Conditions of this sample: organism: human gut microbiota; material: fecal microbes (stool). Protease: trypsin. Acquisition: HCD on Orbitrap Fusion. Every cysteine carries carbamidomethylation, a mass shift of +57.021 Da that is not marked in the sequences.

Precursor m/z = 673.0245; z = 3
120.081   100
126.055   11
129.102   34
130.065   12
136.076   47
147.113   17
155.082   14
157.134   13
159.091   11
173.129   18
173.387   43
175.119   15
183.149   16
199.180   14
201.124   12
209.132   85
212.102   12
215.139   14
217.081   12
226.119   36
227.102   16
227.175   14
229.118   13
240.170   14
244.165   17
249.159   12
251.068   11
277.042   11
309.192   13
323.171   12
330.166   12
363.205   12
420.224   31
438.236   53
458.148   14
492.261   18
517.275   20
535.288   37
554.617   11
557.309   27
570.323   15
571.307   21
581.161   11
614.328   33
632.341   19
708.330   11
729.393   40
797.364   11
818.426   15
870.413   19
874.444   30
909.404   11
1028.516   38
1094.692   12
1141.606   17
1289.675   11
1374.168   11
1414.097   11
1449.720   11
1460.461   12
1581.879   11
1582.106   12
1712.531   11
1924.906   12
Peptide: PPPPPAPYGPGIFPPPPPQP
How sure: 0.90
Not ruled out: none found
Theoretical neutral mass: 2016.0509 Da
Explained intensity: 44%
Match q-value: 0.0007
Observed mass: 2016.052 Da
Peptide ends: one end was not made by the enzyme
Explained peaks:
120.081   100 (imm(F))
126.055   11 (none)
129.102   34 (none)
130.065   12 (none)
136.076   47 (imm(Y))
147.113   17 (none)
155.082   14 (none)
157.134   13 (none)
159.091   11 (none)
173.129   18 (none)
173.387   43 (none)
175.119   15 (none)
183.149   16 (none)
199.180   14 (none)
201.124   12 (none)
209.132   85 (none)
212.102   12 (internal GPG)
215.139   14 (none)
217.081   12 (none)
226.119   36 (y2-H2O+)
227.102   16 (y2-NH3+)
227.175   14 (none)
229.118   13 (none)
240.170   14 (none)
244.165   17 (none)
249.159   12 (none)
251.068   11 (none)
277.042   11 (none)
309.192   13 (none)
323.171   12 (y3-H2O+)
330.166   12 (none)
363.205   12 (internal PPPA)
420.224   31 (y4-H2O+)
438.236   53 (y4+)
458.148   14 (none)
492.261   18 (none)
517.275   20 (internal PPPPQ)
535.288   37 (y5+)
554.617   11 (none)
557.309   27 (b6+)
570.323   15 (none)
571.307   21 (none)
581.161   11 (none)
614.328   33 (internal PPPPPQ)
632.341   19 (y6+)
708.330   11 (none)
729.393   40 (y7+)
797.364   11 (none)
818.426   15 (none)
870.413   19 (none)
874.444   30 (b9+)
909.404   11 (none)
1028.516   38 (b11+)
1094.692   12 (none)
1141.606   17 (b12+)
1289.675   11 (none)
1374.168   11 (none)
1414.097   11 (none)
1449.720   11 (none)
1460.461   12 (none)
1581.879   11 (none)
1582.106   12 (none)
1712.531   11 (none)
1924.906   12 (none)